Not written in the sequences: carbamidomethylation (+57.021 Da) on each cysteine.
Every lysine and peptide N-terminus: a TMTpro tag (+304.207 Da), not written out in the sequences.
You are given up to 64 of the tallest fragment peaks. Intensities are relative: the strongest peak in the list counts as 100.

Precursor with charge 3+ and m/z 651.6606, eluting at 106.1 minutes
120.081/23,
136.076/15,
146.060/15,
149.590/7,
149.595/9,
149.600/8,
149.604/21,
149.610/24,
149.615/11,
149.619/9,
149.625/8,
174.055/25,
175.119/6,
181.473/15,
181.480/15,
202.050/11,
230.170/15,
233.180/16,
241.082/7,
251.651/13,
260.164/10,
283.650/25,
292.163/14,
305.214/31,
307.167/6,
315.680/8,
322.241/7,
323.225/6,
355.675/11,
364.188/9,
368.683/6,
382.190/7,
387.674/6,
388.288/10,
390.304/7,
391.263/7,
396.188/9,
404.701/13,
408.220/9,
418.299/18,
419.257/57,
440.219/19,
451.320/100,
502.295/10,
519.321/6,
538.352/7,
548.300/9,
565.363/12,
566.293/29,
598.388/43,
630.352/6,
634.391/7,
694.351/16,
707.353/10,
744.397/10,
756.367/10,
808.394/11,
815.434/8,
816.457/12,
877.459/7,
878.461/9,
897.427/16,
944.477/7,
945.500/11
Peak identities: 120.08 (imm. F), 305.21 (intact tag), 391.26 (a1), 419.26 (b1), 451.32 (y1), 502.30 (b2-CH4SO), 566.29 (b2), 598.39 (y2), 630.35 (b3-CH4SO), 694.35 (b3), 744.40 (b4-CH4SO), 808.39 (b4), 815.43 (b5-CH4SO), 816.46 (y3), 944.48 (b6-CH4SO), 945.50 (y4)
Interpretation: NM(ox)QNAEEW(diox)FK
Confidence: 0.90
Lower-ranked matches: nothing close
Mods: oxidation on M2 and dioxidation on W8
Monoisotopic mass: 1951.9595 Da
Precursor mass error: +0.2 ppm
Bond coverage: 8 of 9
Precursor neutral mass: 1951.960 Da
Order not fixed by the main ion series: A5-E6

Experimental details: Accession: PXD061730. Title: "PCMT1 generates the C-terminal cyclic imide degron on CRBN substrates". The study's record names Homo sapiens and Mus musculus. Experimental condition: run type: fraction series; material: hippocampus; tmt channels: wild type and Crbn knockout mice (4 each); fraction: 10. The peptides result from digestion with trypsin. Acquisition details: instrument Orbitrap Eclipse, fragmentation HCD.